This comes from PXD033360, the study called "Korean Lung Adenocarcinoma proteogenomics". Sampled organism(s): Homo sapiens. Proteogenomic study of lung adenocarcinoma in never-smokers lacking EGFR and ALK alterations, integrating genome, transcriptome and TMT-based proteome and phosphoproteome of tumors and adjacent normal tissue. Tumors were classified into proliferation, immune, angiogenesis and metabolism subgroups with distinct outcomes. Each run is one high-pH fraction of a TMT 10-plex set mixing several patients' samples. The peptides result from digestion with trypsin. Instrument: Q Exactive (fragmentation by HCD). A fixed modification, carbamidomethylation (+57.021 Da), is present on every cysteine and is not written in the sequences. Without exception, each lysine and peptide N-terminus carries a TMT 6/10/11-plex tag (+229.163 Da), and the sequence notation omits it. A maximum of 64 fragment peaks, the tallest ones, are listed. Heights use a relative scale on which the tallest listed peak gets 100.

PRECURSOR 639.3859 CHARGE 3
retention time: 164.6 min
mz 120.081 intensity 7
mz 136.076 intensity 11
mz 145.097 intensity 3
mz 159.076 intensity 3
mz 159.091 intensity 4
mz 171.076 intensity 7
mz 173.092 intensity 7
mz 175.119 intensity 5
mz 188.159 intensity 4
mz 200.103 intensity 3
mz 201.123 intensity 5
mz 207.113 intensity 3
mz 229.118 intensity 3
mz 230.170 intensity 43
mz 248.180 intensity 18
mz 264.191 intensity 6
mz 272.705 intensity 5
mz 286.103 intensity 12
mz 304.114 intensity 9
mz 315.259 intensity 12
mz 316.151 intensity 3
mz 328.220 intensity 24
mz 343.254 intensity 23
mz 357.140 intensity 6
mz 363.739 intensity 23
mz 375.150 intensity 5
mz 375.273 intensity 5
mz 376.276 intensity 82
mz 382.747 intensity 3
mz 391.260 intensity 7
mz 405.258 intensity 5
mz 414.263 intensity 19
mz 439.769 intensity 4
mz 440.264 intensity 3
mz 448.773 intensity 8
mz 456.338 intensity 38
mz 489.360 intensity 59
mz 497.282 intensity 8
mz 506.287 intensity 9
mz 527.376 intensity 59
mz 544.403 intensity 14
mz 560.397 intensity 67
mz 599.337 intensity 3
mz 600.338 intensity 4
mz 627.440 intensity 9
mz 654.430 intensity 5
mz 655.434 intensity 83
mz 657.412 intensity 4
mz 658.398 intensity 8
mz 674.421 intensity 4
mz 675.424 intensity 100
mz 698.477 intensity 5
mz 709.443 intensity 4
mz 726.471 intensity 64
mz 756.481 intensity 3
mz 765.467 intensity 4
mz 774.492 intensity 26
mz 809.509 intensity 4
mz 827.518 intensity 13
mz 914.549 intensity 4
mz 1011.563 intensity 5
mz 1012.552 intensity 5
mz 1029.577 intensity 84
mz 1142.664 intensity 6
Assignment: ILAQATSDLVN[Deamidated]AIK (confidence 0.99)
Molecular formula: C80[13C]8H152N18[15N]2O26
Calculated mass: 1915.1396 Da
Precursor error: -1.9 ppm
Source protein: Talin-1 (TLN1, Q9Y490)
Protein positions: 828-841
Observed mass: 1915.136 Da
Stretches of unproven order: none
Annotation: 376.276 -> y1 | 489.360 -> y2 | 560.397 -> y3 | 675.424 -> y4 | 774.492 -> y5 | 343.254 -> b1 | 456.338 -> b2 | 527.376 -> b3 | 655.434 -> b4 | 726.471 -> b5 | 827.518 -> b6 | 914.549 -> b7 | 1029.577 -> b8 | 1142.664 -> b9 | 657.412 -> y4-H2O | 658.398 -> y4-NH3 | 709.443 -> b5-NH3 | 809.509 -> b6-H2O | 1011.563 -> b8-H2O | 1012.552 -> b8-NH3 | 315.259 -> a1 | 627.440 -> a4 | 698.477 -> a5 | 145.097 -> internal AT-CO | 173.092 -> internal AT | 200.103 -> internal AQ | 201.123 -> internal DL-CO | 229.118 -> internal DL | 286.103 -> internal TSD-H2O | 304.114 -> internal TSD | 316.151 -> internal SDL | 375.150 -> internal ATSD | 230.170 -> intact tag